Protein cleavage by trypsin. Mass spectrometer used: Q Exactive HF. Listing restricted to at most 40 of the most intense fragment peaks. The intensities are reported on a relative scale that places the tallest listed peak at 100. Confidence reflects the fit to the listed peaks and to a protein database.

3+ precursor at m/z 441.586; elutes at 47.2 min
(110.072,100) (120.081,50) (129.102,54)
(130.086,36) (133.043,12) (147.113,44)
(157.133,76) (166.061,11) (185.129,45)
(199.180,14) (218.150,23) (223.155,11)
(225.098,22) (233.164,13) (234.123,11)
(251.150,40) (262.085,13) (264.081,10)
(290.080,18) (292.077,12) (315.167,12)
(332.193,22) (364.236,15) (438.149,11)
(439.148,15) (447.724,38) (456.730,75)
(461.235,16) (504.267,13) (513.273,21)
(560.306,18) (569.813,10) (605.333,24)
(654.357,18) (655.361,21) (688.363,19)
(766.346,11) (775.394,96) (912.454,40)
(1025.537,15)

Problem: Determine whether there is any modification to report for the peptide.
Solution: No, none to report.

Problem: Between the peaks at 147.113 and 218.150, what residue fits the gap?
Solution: The gap equals 71.037 and corresponds to alanine (A), which has a residue mass of 71.037.

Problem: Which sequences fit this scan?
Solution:
#1 IAILHSQVENAK	99%

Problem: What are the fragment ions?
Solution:
147.113  y1
218.150  y2
332.193  y3
461.235  y4
560.306  y5
688.363  y6
775.394  y7
912.454  y8
456.730  y8++
1025.537  y9
513.273  y9++
569.813  y10++
605.333  y11++
185.129  b2
129.102  y1-H2O
130.086  y1-NH3
315.167  y3-NH3
447.724  y8-H2O++
504.267  y9-H2O++
157.133  a2
223.155  LH-CO internal
225.098  HS internal
251.150  LH internal
364.236  ILH internal
110.072  immonium H

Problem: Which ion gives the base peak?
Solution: The peak at m/z 110.072 is assigned to immonium H, which represents the immonium ion of histidine.

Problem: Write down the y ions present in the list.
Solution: y1, y2, y3, y4, y5, y6, y7, y8, y9, y10 and y11.

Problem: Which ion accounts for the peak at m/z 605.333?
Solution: The signal at m/z 605.333 is annotated y11++: the last 11 residues (AILHSQVENAK), charge 2+.

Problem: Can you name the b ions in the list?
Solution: b2.